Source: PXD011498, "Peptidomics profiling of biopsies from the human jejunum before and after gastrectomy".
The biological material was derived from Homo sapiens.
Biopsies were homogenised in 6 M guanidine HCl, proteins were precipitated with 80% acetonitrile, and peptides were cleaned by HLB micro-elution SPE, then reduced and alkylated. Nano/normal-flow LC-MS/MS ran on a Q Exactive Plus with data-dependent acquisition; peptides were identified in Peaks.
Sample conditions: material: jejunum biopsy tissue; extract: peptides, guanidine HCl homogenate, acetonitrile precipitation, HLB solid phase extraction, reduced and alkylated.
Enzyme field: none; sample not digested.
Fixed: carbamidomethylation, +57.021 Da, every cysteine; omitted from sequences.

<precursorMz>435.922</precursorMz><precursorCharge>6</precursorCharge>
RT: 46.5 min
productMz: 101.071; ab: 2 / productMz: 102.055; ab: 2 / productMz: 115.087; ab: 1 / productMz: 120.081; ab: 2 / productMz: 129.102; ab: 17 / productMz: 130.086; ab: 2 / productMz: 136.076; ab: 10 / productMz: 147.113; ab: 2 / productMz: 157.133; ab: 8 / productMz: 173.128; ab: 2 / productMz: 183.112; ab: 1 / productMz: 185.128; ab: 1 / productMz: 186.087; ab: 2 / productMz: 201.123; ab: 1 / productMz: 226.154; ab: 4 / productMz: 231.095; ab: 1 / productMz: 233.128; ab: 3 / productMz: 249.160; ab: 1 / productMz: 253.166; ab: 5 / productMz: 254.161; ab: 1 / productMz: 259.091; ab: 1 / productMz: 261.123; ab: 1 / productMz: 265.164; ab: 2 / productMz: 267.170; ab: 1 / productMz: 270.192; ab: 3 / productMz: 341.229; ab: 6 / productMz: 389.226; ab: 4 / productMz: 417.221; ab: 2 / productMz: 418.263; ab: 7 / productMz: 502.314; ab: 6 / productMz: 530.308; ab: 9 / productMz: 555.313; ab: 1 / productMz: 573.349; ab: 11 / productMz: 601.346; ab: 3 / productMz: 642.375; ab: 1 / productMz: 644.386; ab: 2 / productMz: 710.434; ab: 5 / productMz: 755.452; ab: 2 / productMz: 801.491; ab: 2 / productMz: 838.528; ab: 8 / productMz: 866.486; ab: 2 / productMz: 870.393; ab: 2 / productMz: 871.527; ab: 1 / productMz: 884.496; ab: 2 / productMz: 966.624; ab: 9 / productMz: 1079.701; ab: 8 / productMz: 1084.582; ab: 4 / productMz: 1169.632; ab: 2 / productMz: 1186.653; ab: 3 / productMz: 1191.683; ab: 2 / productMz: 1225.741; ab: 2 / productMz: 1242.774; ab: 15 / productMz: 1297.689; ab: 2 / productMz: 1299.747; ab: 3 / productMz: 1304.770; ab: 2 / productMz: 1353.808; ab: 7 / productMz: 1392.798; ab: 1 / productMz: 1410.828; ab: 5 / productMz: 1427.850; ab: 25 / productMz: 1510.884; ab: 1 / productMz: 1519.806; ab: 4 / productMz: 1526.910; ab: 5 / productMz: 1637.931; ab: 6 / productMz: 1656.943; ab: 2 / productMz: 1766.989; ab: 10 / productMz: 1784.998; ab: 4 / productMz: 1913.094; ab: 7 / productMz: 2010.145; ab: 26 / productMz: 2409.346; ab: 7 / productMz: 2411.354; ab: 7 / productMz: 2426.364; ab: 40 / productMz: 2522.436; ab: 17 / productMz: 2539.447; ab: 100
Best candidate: ALRPYPKEEVGQYLKKFRLFK - almost certain, 99%
Theoretical neutral mass: 2609.4846 Da; Bonds covered: 14 of 20; Protein match: Putative peptidyl-tRNA hydrolase PTRHD1 (PTRHD1, Q6GMV3); Location: 120-140; Organism: Homo sapiens; Precursor neutral mass: 2609.488 Da; Residues the ladder does not order: P4-Y5, G11-Q12, F17-F20
Interpreted peaks:
101.071,immonium Q
102.055,immonium E
120.081,immonium F
129.102,y1-18
130.086,y1-17
136.076,immonium Y
147.113,y1
157.133,a2
185.128,b2
186.087,internal GQ
226.154,internal PK
231.095,internal EE-28
233.128,internal PY-28
254.161,internal RP
259.091,internal EE
261.123,internal PY
270.192,internal LR
341.229,b3
417.221,internal RPY
530.308,internal LRPY
573.349,a5
601.346,b5
710.434,y5
755.452,y12-17^2+
838.528,y6
884.496,y14-17^2+
966.624,y7
1079.701,y8
1084.582,b9
1225.741,y9-17
1242.774,y9
1353.808,y10-17
1410.828,y11-17
1427.850,y11
1526.910,y12
1766.989,y14-18
1784.998,y14
1913.094,y15
2010.145,y16
2409.346,y19-17
2426.364,y19
2522.436,y20-17
2539.447,y20